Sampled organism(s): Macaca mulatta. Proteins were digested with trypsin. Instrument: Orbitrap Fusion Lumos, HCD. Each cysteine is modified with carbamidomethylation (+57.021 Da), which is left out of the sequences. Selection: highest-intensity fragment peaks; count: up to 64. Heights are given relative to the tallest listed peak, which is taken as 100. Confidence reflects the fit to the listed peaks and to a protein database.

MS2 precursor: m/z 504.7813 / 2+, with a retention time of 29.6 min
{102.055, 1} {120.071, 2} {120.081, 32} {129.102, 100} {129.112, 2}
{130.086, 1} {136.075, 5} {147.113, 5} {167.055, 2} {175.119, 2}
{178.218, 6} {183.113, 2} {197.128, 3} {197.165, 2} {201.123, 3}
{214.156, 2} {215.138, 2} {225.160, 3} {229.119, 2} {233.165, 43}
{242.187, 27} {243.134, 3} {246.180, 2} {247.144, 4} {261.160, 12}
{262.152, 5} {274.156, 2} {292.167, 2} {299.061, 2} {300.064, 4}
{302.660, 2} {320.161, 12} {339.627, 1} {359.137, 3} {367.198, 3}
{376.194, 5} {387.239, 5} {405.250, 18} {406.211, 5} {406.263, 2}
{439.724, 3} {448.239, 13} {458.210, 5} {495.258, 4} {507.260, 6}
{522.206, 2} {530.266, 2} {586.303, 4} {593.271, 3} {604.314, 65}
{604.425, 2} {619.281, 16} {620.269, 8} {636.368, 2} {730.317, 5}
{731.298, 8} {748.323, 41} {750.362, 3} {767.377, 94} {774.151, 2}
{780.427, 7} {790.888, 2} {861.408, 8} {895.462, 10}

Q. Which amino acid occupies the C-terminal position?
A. K = lysine.

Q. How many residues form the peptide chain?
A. It contains 8 residues.

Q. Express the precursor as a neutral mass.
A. 1007.548 Da, obtained as 2 × (m/z − 1.00728).

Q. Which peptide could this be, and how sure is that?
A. LKYPTCVK
Chance of being right: 0.99
Other possibilities: n/a

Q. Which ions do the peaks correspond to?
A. y(1)-H2O 129.102; y(1)-NH3 130.086; imm. Y 136.075; y(1) 147.113; b(2)-NH3 225.160; b(2) 242.187; y(2) 246.180; int KY 292.167; y(5)^2+ 302.660; int PTC 359.137; b(3)-H2O 387.239; b(3) 405.250; y(3) 406.211; y(7)-NH3^2+ 439.724; y(7)^2+ 448.239; int PTCV 458.210; y(4) 507.260; int YPTC 522.206; y(5)-H2O 586.303; y(5) 604.314; y(6) 767.377

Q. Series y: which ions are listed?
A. y1, y2, y3, y4, y5, y6 and y7.

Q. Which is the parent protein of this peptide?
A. Complement factor H (CFH, H9H3P6), residues 1223 to 1230 (shared; other genes: 1).